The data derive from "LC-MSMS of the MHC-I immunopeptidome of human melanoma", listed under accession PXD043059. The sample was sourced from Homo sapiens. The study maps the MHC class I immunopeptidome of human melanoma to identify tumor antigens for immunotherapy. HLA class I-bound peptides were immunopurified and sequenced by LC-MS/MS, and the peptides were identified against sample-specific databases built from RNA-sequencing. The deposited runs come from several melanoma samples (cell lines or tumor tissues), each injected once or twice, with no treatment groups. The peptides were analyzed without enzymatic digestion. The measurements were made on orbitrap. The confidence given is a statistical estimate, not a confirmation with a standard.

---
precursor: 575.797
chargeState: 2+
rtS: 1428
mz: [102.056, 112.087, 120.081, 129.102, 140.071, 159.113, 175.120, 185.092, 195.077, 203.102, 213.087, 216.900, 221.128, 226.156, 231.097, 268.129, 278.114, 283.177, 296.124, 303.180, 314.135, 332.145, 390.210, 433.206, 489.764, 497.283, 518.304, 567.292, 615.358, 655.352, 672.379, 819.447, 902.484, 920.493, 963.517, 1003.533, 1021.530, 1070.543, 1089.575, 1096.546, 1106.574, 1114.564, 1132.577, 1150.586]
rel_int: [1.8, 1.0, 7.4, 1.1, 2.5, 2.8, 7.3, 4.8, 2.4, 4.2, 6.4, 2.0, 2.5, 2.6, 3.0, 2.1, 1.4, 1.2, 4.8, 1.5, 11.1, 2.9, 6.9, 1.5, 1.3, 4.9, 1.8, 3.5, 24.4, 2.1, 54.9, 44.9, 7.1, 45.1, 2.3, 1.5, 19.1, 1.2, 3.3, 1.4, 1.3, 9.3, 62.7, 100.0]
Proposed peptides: {"ETTFGPKSQR": "firm, 99%"}
PTMs: none; Chemical formula: C49H79N15O17; Monoisotopic mass: 1149.5778 Da; Explained intensity: 71%; Cleavages seen: 8 of 9; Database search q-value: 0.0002
Labelled peaks:
* 1150.586 = precursor
* 672.379 = y(6)
* 920.493 = y(8)
* 819.447 = y(7)
* 615.358 = y(5)
* 314.135 = b(3)-H2O
* 120.081 = imm(F)
* 175.120 = y(1)
* 902.484 = y(8)-H2O
* 390.210 = y(3)
* 213.087 = b(2)-H2O
* 203.102 = a(2)
* 231.097 = b(2)
* 332.145 = b(3)
* 226.156 = internal PK
* 655.352 = y(6)-NH3
* 518.304 = y(4)
* 102.056 = a(1)
* 1003.533 = y(9)-H2O
* 303.180 = y(2)
* 283.177 = internal GPK
* 112.087 = imm(R-NH3)